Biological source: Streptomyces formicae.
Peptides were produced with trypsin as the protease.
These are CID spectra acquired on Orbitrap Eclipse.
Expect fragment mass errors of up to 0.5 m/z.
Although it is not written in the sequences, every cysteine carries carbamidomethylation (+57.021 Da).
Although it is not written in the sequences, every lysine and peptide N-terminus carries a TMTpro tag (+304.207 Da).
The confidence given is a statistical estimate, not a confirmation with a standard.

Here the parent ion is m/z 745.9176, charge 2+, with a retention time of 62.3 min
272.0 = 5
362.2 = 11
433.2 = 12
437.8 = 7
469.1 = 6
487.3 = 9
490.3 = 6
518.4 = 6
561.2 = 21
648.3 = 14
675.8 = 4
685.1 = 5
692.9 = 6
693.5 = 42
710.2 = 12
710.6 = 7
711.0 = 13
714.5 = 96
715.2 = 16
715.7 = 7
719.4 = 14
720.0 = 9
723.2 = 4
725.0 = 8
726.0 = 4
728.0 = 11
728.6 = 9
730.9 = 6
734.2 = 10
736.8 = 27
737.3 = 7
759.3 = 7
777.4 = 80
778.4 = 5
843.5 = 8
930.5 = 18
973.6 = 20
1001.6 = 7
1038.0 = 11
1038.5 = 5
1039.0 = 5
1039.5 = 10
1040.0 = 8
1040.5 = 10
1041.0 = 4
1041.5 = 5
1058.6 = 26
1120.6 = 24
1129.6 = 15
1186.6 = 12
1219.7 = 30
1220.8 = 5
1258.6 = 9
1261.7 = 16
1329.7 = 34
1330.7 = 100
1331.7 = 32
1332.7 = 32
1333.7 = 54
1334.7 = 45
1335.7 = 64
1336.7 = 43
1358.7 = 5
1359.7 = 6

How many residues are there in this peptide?
It has 12 residues.

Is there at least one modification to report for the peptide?
None to report.

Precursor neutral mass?
1489.821 Da, found by subtracting 1.00728 from the m/z and multiplying the difference by 2.

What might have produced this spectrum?
- GAGASEPVFVPR, probability 99%

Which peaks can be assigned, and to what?
272.0  y2+
362.2  b1+
433.2  b2+
490.3  b3+
518.4  y4+
561.2  b4+
648.3  b5+
714.5  y6+
736.8  prec-H2O++
759.3  b6-H2O+
777.4  b6+
778.4  b6+ isotope
843.5  y7+
930.5  y8+
973.6  b8+
1001.6  y9+
1040.5  y10-H2O+
1058.6  y10+
1120.6  b9+
1129.6  y11+
1219.7  b10+
1220.8  b10+ isotope

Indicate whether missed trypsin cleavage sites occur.
Zero.

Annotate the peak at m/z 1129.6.
Identity of m/z 1129.6: y11+ - the last 11 residues (AGASEPVFVPR), charge 1+.

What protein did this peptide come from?
Dioxygenase (KY5_0687, A0A291Q2I6), residues 434 to 445.